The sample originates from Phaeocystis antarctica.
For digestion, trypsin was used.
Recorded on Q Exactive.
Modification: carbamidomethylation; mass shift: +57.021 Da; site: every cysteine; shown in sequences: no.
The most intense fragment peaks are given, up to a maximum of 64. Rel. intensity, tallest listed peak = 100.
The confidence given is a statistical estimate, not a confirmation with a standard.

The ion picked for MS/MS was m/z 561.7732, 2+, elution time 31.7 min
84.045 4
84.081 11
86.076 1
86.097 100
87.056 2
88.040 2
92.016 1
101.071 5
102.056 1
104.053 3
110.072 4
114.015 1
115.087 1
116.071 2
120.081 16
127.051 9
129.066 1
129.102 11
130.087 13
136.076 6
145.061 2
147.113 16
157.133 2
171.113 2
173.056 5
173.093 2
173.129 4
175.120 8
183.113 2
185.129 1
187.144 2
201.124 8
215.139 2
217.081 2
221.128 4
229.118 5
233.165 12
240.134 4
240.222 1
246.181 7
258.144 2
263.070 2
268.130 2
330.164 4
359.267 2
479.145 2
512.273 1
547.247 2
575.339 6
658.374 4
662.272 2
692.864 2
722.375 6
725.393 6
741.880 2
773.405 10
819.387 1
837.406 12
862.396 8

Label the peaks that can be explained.
147.11 y1+ | 246.18 y2+ | 359.27 y3+ | 575.34 y5+ | 722.38 y6+ | 837.41 y7+ | 173.06 b2+ | 129.10 y1-H2O+ | 130.09 y1-NH3+ | 658.37 y6-CH4SO+ | 773.41 y7-CH4SO+ | 819.39 y7-H2O+ | 268.13 b3-H2O+ | 145.06 a2+ | 258.14 a3+ | 201.12 int DL-CO | 217.08 int SE | 229.12 int DL | 263.07 int DM(ox) | 330.16 int SEI | 479.15 int DM(ox)SE | 84.05 E-H2O immonium | 84.08 K-NH3 immonium | 86.10 L/I immonium | 88.04 D immonium | 102.06 E immonium | 104.05 M immonium

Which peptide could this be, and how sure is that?
GDLDM(ox)SEIVK
Posterior probability: 99%
Competing matches: nothing close

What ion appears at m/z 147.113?
Ion y1+ is the peak at m/z 147.113: the last residue (K), charge 1+.

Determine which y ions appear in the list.
y1, y2, y3, y5, y6 and y7.